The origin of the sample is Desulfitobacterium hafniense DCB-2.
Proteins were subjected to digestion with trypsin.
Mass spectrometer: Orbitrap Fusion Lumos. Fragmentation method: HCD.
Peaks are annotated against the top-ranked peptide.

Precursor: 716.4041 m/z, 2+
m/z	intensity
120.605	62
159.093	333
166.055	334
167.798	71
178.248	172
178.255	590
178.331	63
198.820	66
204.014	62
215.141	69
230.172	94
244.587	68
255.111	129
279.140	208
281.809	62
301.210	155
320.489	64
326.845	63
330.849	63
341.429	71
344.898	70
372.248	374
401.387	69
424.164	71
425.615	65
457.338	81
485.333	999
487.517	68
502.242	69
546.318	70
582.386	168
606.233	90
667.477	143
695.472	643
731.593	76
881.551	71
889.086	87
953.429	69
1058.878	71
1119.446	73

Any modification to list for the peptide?
Yes, it carries a TMT 6/10/11-plex tag on the N-terminus and oxidation on M11.

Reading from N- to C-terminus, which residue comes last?
Methionine [M].

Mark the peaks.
{"485.333": "b3", "695.472": "b5", "372.248": "b2", "166.055": "y1", "159.093": "immonium W", "279.140": "y2", "582.386": "b4", "301.210": "b1", "667.477": "a5", "230.172": "cleaved tag", "457.338": "a3", "881.551": "b6", "215.141": "y2-CH4SO"}

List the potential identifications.
[TMT6plex]-AALPIWNGTLM[Oxidation]
Assignment confidence: very high, 99%

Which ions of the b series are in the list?
b1, b2, b3, b4, b5 and b6.

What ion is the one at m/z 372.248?
m/z 372.248 is identified as b2, representing the first 2 residues (AA), charge 1+.